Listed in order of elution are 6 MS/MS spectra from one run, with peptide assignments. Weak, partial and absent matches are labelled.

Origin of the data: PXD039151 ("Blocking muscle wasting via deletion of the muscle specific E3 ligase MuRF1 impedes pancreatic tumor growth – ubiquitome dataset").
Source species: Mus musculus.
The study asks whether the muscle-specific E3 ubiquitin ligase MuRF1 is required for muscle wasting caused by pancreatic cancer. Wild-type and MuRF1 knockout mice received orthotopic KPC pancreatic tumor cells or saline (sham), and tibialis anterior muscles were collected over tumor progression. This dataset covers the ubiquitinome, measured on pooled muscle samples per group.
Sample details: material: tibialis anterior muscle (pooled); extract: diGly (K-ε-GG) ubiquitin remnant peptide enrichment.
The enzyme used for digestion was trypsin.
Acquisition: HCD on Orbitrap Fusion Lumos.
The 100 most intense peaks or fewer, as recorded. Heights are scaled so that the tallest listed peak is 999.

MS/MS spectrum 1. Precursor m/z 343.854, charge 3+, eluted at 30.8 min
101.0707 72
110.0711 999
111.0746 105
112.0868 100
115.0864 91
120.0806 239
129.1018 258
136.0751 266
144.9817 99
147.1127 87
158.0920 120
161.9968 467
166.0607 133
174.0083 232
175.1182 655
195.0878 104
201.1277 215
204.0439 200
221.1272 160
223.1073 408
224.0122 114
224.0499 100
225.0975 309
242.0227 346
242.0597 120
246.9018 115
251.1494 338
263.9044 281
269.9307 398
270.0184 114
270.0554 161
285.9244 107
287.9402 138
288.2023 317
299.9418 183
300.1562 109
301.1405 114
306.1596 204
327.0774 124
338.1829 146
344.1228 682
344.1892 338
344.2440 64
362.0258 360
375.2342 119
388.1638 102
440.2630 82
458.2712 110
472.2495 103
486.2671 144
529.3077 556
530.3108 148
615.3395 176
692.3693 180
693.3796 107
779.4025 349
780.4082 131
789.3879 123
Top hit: LHSYAT[Dehydrated]SIR
Confidence in the match: 85%
Not ruled out: other (confidence 15%)
Mods: dehydration on T6
Protein's organism: Mus musculus
Annotation:
| m/z | ion |
|---|---|
| 110.0711 | imm(H) |
| 175.1182 | y1 |
| 529.3077 | y5 |
| 779.4025 | y7 |
| 251.1494 | b2 |
| 288.2023 | y2 |
| 136.0751 | imm(Y) |
| 306.1596 | y8³⁺ |
| 692.3693 | y6 |
| 221.1272 | y4-NH3²⁺ |
| 530.3108 | y5+i |
| 338.1829 | b3 |
| 780.4082 | y7+i |
| 158.0920 | y1-NH3 |
| 375.2342 | y3 |
| 458.2712 | y4 |
| 111.0746 | imm(H)+i |
| 388.1638 | int(HSY) |
| 112.0868 | imm(R-NH3) |
| 440.2630 | y4-H2O |

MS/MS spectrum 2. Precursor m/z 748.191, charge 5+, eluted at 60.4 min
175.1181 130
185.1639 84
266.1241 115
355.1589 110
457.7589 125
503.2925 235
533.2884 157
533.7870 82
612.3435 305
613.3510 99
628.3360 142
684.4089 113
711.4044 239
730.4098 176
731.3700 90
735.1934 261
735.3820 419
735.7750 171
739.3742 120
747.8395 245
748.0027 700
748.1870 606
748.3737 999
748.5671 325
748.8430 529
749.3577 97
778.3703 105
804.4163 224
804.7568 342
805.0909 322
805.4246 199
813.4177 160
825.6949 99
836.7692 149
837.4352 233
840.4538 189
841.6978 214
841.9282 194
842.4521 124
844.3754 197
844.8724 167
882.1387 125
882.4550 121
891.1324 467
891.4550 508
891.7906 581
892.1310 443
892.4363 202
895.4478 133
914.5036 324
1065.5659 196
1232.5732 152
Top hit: RSEVVILFSAHSLPM[Oxidation]SVVNRGDPYPQEVGATVHK isolated at M+1
Confidence in the match: 35%
Not ruled out: RSEVVILFSAHSLPMSVVNRGDP[Oxidation]YPQEVGATVHK isolated at M+1 (confidence 10%); RSEVVILFSAHSLP[Oxidation]MSVVNRGDPYPQEVGATVHK isolated at M+1 (confidence 10%); other (confidence 45%)
Annotation for the first candidate:
| m/z | ion |
|---|---|
| 891.1324 | b24³⁺ |
| 804.7568 | b22³⁺+i |
| 805.0909 | b22³⁺+2i |
| 612.3435 | y6 |
| 735.1934 | prec-CH4SO⁵⁺ |
| 711.4044 | y7 |
| 804.4163 | b22³⁺ |
| 805.4246 | b22³⁺+3i |
| 1065.5659 | y10 |
| 840.4538 | y8 |
| 533.2884 | y10²⁺ |
| 836.7692 | b23³⁺ |
| 842.4521 | b15²⁺ |
| 684.4089 | b6 |
| 355.1589 | int(PQE) |
| 613.3510 | y6+i |
| 533.7870 | y10²⁺+i |

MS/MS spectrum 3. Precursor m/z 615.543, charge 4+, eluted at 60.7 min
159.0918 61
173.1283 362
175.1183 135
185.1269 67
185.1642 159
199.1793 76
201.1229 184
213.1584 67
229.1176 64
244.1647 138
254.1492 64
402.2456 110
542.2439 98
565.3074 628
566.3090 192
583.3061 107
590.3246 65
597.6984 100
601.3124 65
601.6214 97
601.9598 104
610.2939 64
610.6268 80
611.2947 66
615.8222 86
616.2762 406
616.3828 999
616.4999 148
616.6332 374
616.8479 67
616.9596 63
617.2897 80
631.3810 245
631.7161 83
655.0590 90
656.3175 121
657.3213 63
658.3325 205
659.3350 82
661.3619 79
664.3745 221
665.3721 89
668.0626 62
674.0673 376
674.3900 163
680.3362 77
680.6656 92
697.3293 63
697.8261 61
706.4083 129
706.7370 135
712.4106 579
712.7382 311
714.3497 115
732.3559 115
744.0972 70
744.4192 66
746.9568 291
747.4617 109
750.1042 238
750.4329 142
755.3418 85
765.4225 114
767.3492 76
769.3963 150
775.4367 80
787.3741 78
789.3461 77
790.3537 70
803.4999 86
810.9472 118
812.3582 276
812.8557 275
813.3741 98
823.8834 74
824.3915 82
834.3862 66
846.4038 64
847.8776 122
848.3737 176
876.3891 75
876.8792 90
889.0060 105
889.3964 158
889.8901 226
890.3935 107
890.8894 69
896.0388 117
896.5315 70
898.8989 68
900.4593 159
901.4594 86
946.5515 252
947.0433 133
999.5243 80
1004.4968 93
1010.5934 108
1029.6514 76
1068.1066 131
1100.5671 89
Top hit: GGYHQLIIASVTDDDATVYQVR with a calcium ion in place of two protons (+37.947 Da) (unlocalised)
Confidence in the match: 90%
Protein's organism: Mus musculus
Annotation:
| m/z | ion |
|---|---|
| 565.3074 | y4 |
| 812.3582 | b15²⁺ |
| 812.8557 | b15²⁺+i |
| 889.8901 | b17-NH3²⁺ |
| 664.3745 | y5 |
| 566.3090 | y4+i |
| 848.3737 | b16²⁺+i |
| 889.3964 | b17-H2O²⁺ |
| 769.3963 | b7 |
| 175.1183 | y1 |
| 847.8776 | b16²⁺ |
| 656.3175 | b6 |
| 765.4225 | y6 |
| 402.2456 | y3 |
| 890.3935 | b17-NH3²⁺+i |
| 665.3721 | y5+i |
| 789.3461 | y14²⁺ |
| 890.8894 | b17-NH3²⁺+2i |
| 611.2947 | prec-NH3⁴⁺ |
| 657.3213 | b6+i |
| 697.3293 | b13²⁺ |
| 697.8261 | b13²⁺+i |

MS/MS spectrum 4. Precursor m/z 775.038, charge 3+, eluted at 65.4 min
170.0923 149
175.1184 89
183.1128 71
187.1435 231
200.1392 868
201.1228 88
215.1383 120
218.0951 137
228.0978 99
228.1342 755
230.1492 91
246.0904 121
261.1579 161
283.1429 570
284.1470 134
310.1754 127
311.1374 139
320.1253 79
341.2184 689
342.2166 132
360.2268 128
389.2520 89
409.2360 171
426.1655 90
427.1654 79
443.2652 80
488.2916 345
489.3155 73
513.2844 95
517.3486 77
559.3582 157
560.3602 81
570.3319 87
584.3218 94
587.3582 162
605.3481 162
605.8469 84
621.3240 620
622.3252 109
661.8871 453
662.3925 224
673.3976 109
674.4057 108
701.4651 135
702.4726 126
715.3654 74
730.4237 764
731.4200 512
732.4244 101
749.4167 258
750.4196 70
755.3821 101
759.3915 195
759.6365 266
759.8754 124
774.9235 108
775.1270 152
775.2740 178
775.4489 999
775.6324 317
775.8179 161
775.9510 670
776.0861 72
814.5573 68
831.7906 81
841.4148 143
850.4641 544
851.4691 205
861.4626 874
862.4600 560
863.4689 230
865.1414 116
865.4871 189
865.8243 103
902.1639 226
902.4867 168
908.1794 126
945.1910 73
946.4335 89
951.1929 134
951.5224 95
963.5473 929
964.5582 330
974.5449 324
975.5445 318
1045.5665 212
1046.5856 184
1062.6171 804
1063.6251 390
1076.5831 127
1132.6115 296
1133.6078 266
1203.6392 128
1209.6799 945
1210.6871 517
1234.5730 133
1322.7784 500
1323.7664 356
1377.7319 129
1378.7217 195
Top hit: YFDSFGDLSSASAIMGNAK[GG]VK isolated at M+1
Confidence in the match: 70%
Not ruled out: YFDSFGDLSSASAIMGNAKVK[GG] isolated at M+1 (confidence 25%)
Annotation for the first candidate:
| m/z | ion |
|---|---|
| 861.4626 | y7 |
| 730.4237 | y6 |
| 283.1429 | a2 |
| 862.4600 | y7+i |
| 974.5449 | y8 |
| 975.5445 | y8+i |
| 1132.6115 | y10 |
| 1133.6078 | y10+i |
| 863.4689 | y7+2i |
| 1045.5665 | y9 |
| 559.3582 | y4 |
| 311.1374 | b2 |
| 284.1470 | a2+i |
| 1377.7319 | y13 |
| 1203.6392 | y11 |
| 673.3976 | y5 |
| 674.4057 | y5+i |
| 426.1655 | b3 |
| 560.3602 | y4+i |
| 320.1253 | int(FGD) |

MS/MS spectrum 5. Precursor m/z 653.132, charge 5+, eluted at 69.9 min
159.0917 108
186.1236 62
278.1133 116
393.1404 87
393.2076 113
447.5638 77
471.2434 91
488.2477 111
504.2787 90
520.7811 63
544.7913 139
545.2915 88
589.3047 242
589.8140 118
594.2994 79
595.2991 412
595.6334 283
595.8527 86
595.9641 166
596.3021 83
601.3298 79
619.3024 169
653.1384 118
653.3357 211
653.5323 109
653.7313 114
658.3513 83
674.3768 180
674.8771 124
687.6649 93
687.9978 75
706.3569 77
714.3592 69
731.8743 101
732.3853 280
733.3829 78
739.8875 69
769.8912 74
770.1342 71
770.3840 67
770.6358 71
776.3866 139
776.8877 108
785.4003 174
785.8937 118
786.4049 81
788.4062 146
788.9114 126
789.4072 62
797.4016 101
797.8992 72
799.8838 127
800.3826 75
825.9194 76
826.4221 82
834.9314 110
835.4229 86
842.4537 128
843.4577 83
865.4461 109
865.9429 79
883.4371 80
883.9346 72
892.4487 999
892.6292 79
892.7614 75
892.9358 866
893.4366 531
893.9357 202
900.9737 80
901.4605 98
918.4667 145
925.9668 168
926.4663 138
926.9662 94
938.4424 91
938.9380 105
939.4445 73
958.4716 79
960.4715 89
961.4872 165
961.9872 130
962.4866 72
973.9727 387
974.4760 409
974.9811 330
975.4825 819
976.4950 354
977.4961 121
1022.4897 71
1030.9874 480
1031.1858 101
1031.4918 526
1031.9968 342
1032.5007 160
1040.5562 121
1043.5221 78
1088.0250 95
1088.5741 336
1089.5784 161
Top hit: GKAEAHFSLVHYAGTVDYNIIGWLDK[GG]N[Deamidated]K
Confidence in the match: 90%
Mods: a diglycine remnant of ubiquitin on K26 and deamidation on N27
Protein's organism: Mus musculus
Annotation:
| m/z | ion |
|---|---|
| 892.4487 | b17²⁺ |
| 975.4825 | y7 |
| 1031.4918 | b19²⁺+i |
| 1030.9874 | b19²⁺ |
| 595.2991 | b17³⁺ |
| 974.4760 | b18²⁺+i |
| 973.9727 | b18²⁺ |
| 1031.9968 | b19²⁺+2i |
| 1088.5741 | y8 |
| 974.9811 | b18²⁺+2i |
| 595.6334 | b17³⁺+i |
| 732.3853 | y5 |
| 589.3047 | b11²⁺ |
| 785.4003 | b15²⁺ |
| 619.3024 | y4 |
| 925.9668 | y15²⁺ |
| 595.9641 | b17³⁺+2i |
| 961.4872 | y16²⁺ |
| 1089.5784 | y8+i |
| 1032.5007 | b19²⁺+3i |
| 788.4062 | y12-H2O²⁺ |
| 918.4667 | y6 |
| 776.3866 | b15-H2O²⁺ |
| 544.7913 | y8²⁺ |
| 926.4663 | y15²⁺+i |
| 961.9872 | y16²⁺+i |
| 788.9114 | y12-H2O²⁺+i |
| 1040.5562 | b10 |
| 278.1133 | int(YN) |
| 393.2076 | b11³⁺ |
| 488.2477 | y7²⁺ |
| 834.9314 | b16²⁺ |
| 159.0917 | imm(W) |
| 776.8877 | b15-H2O²⁺+i |
| 797.4016 | y12²⁺ |
| 926.9662 | y15²⁺+2i |
| 687.6649 | b19³⁺ |
| 471.2434 | b9²⁺ |
| 504.2787 | y3 |
| 545.2915 | y8²⁺+i |
| 393.1404 | int(DYN) |
| 596.3021 | b17³⁺+3i |
| 658.3513 | y10²⁺ |
| 826.4221 | b16-H2O²⁺+i |
| 883.4371 | b17-H2O²⁺ |
| 601.3298 | y9²⁺ |
| 594.2994 | b6 |
| 958.4716 | y7-NH3 |
| 733.3829 | y5+i |
| 447.5638 | b12³⁺ |
| 706.3569 | b13²⁺ |
| 825.9194 | b16-H2O²⁺ |
| 687.9978 | b19³⁺+i |
| 797.8992 | y12²⁺+i |
| 962.4866 | y16²⁺+2i |
| 883.9346 | b17-H2O²⁺+i |
| 1022.4897 | b19-NH3²⁺ |
| 739.8875 | y11²⁺ |
| 520.7811 | b10²⁺ |
| 186.1236 | b2 |
| 789.4072 | y12-H2O²⁺+2i |

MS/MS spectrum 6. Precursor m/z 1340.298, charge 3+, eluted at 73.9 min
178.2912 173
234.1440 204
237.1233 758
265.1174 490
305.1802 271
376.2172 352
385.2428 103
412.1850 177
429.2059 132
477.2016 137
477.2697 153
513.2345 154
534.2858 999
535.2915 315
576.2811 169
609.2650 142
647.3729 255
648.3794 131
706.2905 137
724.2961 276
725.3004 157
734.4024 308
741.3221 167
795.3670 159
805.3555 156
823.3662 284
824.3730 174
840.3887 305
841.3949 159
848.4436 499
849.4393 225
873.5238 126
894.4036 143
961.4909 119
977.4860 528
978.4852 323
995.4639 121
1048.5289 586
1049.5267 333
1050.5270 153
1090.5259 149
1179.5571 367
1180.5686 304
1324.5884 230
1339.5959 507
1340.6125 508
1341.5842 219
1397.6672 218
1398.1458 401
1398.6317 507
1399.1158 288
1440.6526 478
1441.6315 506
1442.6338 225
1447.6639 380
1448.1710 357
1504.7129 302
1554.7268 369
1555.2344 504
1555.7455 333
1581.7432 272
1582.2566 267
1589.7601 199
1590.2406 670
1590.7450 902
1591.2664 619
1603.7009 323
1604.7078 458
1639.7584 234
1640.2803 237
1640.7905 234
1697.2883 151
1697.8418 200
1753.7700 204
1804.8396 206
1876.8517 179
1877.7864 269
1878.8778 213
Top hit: TYFTNNVATLVFNKVSIN[Deamidated]DSGEYTC[Carbamidomethyl]MAENSIGTAASK
Confidence in the match: 45%
Not ruled out: TYFTNNVATLVFN[Deamidated]KVSINDSGEYTC[Carbamidomethyl]MAENSIGTAASK (confidence 40%); other (confidence 15%)
Protein's organism: Mus musculus
Annotation for the first candidate:
| m/z | ion |
|---|---|
| 534.2858 | y6 |
| 1590.7450 | y30²⁺+i |
| 237.1233 | a2 |
| 1590.2406 | y30²⁺ |
| 1048.5289 | y11 |
| 977.4860 | y10 |
| 1555.2344 | y29²⁺+i |
| 848.4436 | y9 |
| 265.1174 | b2 |
| 1440.6526 | y14 |
| 1604.7078 | y15+i |
| 1447.6639 | y27²⁺ |
| 1554.7268 | y29²⁺ |
| 1179.5571 | y12 |
| 1448.1710 | y27²⁺+i |
| 376.2172 | y4 |
| 1049.5267 | y11+i |
| 1555.7455 | y29²⁺+2i |
| 1603.7009 | y15 |
| 978.4852 | y10+i |
| 535.2915 | y6+i |
| 734.4024 | y8 |
| 840.3887 | b7 |
| 1180.5686 | y12+i |
| 823.3662 | b7-NH3 |
| 724.2961 | b6-NH3 |
| 1581.7432 | y30-NH3²⁺ |
| 305.1802 | y3 |
| 1582.2566 | y30-NH3²⁺+i |
| 647.3729 | y7 |
| 1639.7584 | y31²⁺ |
| 1324.5884 | y25²⁺ |
| 849.4393 | y9+i |
| 234.1440 | y2 |
| 412.1850 | b3 |
| 824.3730 | b7-NH3+i |
| 741.3221 | b6 |
| 841.3949 | b7+i |
| 725.3004 | b6-NH3+i |
| 513.2345 | b4 |
| 477.2697 | y5 |
| 1050.5270 | y11+2i |
| 894.4036 | b8-NH3 |
| 609.2650 | b5-H2O |
| 429.2059 | int(TNNV) |
| 648.3794 | y7+i |
| 385.2428 | int(VATL) |